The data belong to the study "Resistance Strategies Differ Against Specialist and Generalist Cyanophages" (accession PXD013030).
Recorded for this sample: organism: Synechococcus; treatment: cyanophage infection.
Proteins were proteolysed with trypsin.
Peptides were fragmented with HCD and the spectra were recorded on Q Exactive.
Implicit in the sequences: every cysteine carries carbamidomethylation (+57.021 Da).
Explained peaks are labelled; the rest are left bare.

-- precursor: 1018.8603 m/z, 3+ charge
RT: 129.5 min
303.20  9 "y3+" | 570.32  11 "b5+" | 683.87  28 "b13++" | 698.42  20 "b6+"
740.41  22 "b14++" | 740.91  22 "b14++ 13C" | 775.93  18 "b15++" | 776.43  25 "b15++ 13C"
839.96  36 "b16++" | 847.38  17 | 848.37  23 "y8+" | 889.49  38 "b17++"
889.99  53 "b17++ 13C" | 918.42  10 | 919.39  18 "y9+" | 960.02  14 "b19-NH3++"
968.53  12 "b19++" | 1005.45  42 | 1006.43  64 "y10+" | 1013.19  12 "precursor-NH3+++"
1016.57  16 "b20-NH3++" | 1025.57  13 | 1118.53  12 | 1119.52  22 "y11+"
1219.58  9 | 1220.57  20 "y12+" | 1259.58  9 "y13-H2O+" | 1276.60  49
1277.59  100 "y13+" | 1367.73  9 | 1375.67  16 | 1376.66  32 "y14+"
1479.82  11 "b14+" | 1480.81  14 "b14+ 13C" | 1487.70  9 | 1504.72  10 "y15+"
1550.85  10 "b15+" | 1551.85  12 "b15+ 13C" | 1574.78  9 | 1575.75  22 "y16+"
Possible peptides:
#1 IKEQAKPIADSNAIAQVGTISAGN(deam)DEEVGK, likely
Measured neutral mass: 3053.559 Da